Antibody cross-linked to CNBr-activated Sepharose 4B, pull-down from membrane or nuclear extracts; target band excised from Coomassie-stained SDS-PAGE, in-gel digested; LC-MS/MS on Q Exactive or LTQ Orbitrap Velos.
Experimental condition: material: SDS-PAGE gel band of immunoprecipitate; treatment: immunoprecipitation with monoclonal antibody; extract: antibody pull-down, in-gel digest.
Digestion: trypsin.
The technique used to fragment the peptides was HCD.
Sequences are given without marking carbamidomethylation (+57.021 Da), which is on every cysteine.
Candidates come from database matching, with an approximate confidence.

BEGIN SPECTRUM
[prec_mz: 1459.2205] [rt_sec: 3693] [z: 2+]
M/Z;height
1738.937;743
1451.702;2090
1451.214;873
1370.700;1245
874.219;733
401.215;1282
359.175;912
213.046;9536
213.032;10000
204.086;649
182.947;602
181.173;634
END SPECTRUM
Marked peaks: y3 +PER 401.215, y11 1370.700, b3 +QMV 359.175
Best hit: QMVVLEEEFQNISPEELKMELPER
Confidence in the match: 60%
Observed mass: 2916.426 Da